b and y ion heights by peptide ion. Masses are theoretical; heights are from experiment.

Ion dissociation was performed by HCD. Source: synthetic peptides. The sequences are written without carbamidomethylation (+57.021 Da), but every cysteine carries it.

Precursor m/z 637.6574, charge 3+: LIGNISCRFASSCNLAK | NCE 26
(147.113,20) <y1>;
(218.150,10) <y2>;
(227.175,70) <b2>;
(284.197,10) <b3>;
(398.240,10) <b4>;
(657.308,20) <y11++>;
(700.824,150) <y12++>;
(757.366,50) <y13++>;
(779.372,30) <y7>;
(814.388,50) <y14++>;
(842.898,1000) <y15++>;
(899.440,100) <y16++>

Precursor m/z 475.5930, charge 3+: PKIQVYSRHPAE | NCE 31
(148.060,1000) <y1>;
(219.098,130) <y2>;
(226.155,260) <b2>;
(316.150,560) <y3>;
(339.239,80) <b3>;
(543.770,180) <y9++>;
(555.314,880) <b9++>;
(600.312,470) <y10++>;
(609.310,110) <y5>;
(639.359,130) <b11++>;
(664.359,430) <y11++>;
(696.342,310) <y6>;
(859.406,280) <y7>;
(958.474,180) <y8>

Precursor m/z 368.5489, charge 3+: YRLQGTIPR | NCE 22
(136.589,60) <y2++>;
(175.119,80) <y1>;
(193.132,20) <y3++>;
(272.172,1000) <y2>;
(281.161,60) <b4++>;
(309.672,20) <b5++>;
(320.172,100) <b2>;
(360.195,70) <b6++>;
(433.256,90) <b3>;
(470.788,80) <y8++>;
(486.303,100) <y4>;
(543.325,310) <y5>;
(561.314,80) <b4>;
(618.336,70) <b5>;
(719.383,130) <b6>

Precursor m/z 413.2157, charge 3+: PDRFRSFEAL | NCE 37
(132.102,500) <y1>;
(203.139,60) <y2>;
(213.087,30) <b2>;
(336.682,140) <b5++>;
(369.188,40) <b3>;
(380.198,220) <b6++>;
(453.733,250) <b7++>;
(518.254,1000) <b8++>;
(553.773,30) <b9++>;
(906.458,20) <b7>;
(1035.501,20) <b8>

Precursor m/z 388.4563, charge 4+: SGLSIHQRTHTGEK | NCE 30
(145.061,220) <b2>;
(147.113,200) <y1>;
(258.145,160) <b3>;
(276.155,30) <y2>;
(333.177,130) <y3>;
(345.177,20) <b4>;
(362.193,10) <b7++>;
(365.188,300) <y9+++>;
(402.883,90) <y10+++>;
(414.720,50) <y7++>;
(425.890,90) <b12+++>;
(431.893,330) <y11+++>;
(434.225,200) <y4>;
(469.588,160) <y12+++>;
(478.749,260) <y8++>;
(488.595,140) <y13+++>;
(547.279,1000) <y9++>;
(571.283,40) <y5>;
(595.320,50) <b6>;
(603.821,260) <y10++>;
(638.331,190) <b12++>;
(647.337,1000) <y11++>;
(672.331,40) <y6>;
(703.879,10) <y12++>;
(723.378,20) <b7>;
(828.432,70) <y7>;
(956.491,70) <y8>;
(1093.550,30) <y9>

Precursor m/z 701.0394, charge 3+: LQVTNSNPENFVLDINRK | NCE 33
(147.113,10) <y1>;
(242.150,1000) <b2>;
(303.214,30) <y2>;
(341.218,90) <b3>;
(379.730,40) <y6++>;
(417.257,80) <y3>;
(429.264,20) <y7++>;
(442.266,20) <b4>;
(502.798,20) <y8++>;
(530.341,320) <y4>;
(559.819,30) <y9++>;
(645.368,280) <y5>;
(672.867,380) <y11++>;
(729.889,100) <y12++>;
(757.384,20) <b7>;
(758.452,470) <y6>;
(773.405,100) <y13++>;
(830.426,80) <y14++>;
(857.520,270) <y7>;
(880.950,210) <y15++>;
(930.484,180) <y16++>;
(983.479,20) <b9>;
(1004.589,180) <y8>;
(1118.632,240) <y9>;
(1247.674,80) <y10>;
(1344.727,530) <y11>;
(1458.770,40) <y12>;
(1545.802,20) <y13>

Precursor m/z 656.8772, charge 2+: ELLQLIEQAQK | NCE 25
(147.113,140) <y1>;
(243.134,560) <b2>;
(275.171,70) <y2>;
(346.208,170) <y3>;
(356.218,200) <b3>;
(474.267,210) <y4>;
(479.272,170) <y8++>;
(484.277,230) <b4>;
(535.814,360) <y9++>;
(592.356,20) <y10++>;
(597.361,240) <b5>;
(603.310,690) <y5>;
(710.445,120) <b6>;
(716.394,970) <y6>;
(829.478,1000) <y7>;
(839.487,50) <b7>;
(957.536,670) <y8>;
(967.546,20) <b8>;
(1038.583,70) <b9>;
(1070.620,310) <y9>;
(1166.642,20) <b10>

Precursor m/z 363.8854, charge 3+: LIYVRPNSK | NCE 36
(147.113,481) <y1>;
(227.175,74) <b2>;
(234.145,333) <y2>;
(348.188,74) <y3>;
(432.240,259) <y7++>;
(445.241,519) <y4>;
(601.342,629) <y5>;
(700.410,1000) <y6>;
(863.473,889) <y7>

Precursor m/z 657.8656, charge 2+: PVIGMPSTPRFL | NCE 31
(197.128,600) <b2>;
(310.213,130) <b3>;
(367.234,290) <b4>;
(409.232,90) <y7++>;
(474.752,20) <y8++>;
(498.274,140) <b5>;
(532.324,70) <y4>;
(559.805,20) <y10++>;
(633.372,20) <y5>;
(720.404,40) <y6>;
(817.457,1000) <y7>;
(948.497,90) <y8>;
(1005.519,470) <y9>;
(1118.603,440) <y10>;
(1217.671,50) <y11>

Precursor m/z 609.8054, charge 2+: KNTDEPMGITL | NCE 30
(132.102,170) <y1>;
(233.150,1000) <y2>;
(243.145,20) <b2>;
(343.161,40) <b6++>;
(344.193,20) <b3>;
(408.681,10) <b7++>;
(437.192,80) <b8++>;
(459.220,60) <b4>;
(493.734,30) <b9++>;
(544.258,200) <b10++>;
(588.262,190) <b5>;
(631.348,90) <y6>;
(685.315,30) <b6>;
(816.356,130) <b7>;
(873.377,510) <b8>;
(986.461,590) <b9>;
(1087.509,80) <b10>